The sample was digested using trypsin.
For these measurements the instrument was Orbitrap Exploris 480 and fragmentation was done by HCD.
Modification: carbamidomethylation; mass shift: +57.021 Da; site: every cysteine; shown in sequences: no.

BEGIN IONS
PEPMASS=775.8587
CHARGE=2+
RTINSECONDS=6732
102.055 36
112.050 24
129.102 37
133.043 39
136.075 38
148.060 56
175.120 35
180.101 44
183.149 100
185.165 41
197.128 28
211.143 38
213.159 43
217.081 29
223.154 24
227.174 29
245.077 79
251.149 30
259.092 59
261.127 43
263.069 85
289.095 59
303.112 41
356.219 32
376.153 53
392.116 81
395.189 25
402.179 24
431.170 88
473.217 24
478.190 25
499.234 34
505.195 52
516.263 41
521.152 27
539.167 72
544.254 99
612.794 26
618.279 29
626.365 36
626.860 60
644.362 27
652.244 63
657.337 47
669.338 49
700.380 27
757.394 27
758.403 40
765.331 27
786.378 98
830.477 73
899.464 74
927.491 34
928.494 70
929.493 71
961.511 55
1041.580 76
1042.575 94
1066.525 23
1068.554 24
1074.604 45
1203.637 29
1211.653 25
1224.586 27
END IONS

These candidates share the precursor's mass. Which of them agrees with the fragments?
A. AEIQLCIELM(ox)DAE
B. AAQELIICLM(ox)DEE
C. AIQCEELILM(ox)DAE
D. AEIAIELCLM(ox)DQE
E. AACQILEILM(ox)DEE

E, AACQILEILM(ox)DEE.

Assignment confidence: firm
Peak annotations: 148.060 is y1 | 539.167 is y4 | 652.244 is y5 | 765.331 is y6 | 303.112 is b3 | 431.170 is b4 | 544.254 is b5 | 657.337 is b6 | 786.378 is b7 | 899.464 is b8 | 259.092 is y2-H2O | 521.152 is y4-H2O | 516.263 is a5 | 356.219 is internal-ILE | 376.153 is internal-LM(ox)D | 402.179 is internal-CQI | 473.217 is internal-ACQI | 505.195 is internal-LM(ox)DE | 102.055 is imm E | 133.043 is imm C(cam)